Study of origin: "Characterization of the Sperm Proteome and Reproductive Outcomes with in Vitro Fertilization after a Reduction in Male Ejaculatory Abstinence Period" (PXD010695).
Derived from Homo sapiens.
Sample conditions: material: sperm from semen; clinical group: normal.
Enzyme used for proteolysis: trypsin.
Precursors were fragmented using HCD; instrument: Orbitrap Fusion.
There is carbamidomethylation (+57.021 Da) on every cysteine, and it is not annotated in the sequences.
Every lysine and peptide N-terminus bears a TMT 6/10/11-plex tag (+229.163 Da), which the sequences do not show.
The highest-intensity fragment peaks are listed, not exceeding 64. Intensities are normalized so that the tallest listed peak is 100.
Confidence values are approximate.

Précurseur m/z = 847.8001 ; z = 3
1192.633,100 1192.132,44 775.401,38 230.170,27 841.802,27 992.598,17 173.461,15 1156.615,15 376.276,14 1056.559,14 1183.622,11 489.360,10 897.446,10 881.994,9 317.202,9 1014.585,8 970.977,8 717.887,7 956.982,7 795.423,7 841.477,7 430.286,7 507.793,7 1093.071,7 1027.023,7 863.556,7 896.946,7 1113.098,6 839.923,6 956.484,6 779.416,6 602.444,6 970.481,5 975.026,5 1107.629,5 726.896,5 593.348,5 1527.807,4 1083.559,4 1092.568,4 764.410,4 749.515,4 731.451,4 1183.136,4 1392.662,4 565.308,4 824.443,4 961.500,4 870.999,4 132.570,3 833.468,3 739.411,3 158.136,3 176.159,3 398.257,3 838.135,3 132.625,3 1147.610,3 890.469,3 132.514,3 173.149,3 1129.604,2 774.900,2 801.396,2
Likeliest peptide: SIYGEKFEDENFILK + a sodium ion in place of a proton (+21.982 Da) (site open) [good]
Species: Homo sapiens
Explained peaks: cleaved tag 230.170 | b1+ 317.202 | y1+ 376.276 | b2+ 430.286 | y2+ 489.360 | y6++ 507.793 | y7++ 565.308 | b3+ 593.348 | y3+ 602.444 | y4+ 749.515 | b9++ 764.410 | b5+ 779.416 | b10++ 839.923 | precursor-H2O+++ 841.802 | y5+ 863.556 | y10++ 881.994 | b11++ 896.946 | b11++ 13C 897.446 | b12++ 970.481 | b12++ 13C 970.977 | y12++ 975.026 | y6+ 1014.585 | b13++ 1027.023 | y13++ 1056.559 | b14++ 1083.559 | y14++ 1113.098 | y7+ 1129.604 | b9+ 1527.807